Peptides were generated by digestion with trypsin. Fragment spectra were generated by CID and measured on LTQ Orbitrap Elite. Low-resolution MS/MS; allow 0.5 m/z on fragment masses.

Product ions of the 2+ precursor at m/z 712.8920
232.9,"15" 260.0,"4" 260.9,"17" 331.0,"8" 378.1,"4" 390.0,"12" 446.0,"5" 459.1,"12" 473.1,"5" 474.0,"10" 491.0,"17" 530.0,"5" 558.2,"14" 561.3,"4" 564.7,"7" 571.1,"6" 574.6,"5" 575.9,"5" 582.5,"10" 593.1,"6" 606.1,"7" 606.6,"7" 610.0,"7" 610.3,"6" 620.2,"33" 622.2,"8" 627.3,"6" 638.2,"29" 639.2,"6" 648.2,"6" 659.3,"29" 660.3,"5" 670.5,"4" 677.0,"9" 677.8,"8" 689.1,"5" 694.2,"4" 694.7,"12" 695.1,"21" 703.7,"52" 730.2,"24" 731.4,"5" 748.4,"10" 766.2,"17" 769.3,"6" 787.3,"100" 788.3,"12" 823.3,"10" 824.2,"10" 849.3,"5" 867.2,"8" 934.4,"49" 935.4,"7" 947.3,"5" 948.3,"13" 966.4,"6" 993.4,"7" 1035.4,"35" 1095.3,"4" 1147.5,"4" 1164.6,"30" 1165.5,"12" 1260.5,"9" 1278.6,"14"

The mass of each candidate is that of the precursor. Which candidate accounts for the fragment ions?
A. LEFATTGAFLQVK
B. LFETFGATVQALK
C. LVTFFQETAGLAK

Final answer: B, LFETFGATVQALK.

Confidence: confident
Peak assignments: 260.0 is y2 +LK, 331.0 is y3 +A, 459.1 is y4 +Q, 558.2 is y5 +V, 659.3 is y6 +T, 730.2 is y7 +A, 787.3 is y8 +G, 934.4 is y9 +F, 1035.4 is y10 +T, 1164.6 is y11 +E, 582.5 is y11 2+, 260.9 is b2 +LF, 390.0 is b3 +E, 491.0 is b4 +T, 638.2 is b5 +F, 695.1 is b6 +G, 766.2 is b7 +A, 867.2 is b8 +T, 966.4 is b9 +V, 1278.6 is b12 +QAL, 769.3 is y8-H2O, 473.1 is b4-H2O, 474.0 is b4-NH3, 620.2 is b5-H2O, 849.3 is b8-H2O, 948.3 is b9-H2O, 1260.5 is b12-H2O, 232.9 is a2, 610.3 is a5, 703.7 is parent-H2O 2+, 639.2 is b5 13C, 660.3 is y6 13C, 731.4 is y7 13C, 788.3 is y8 13C, 935.4 is y9 13C, 1165.5 is y11 13C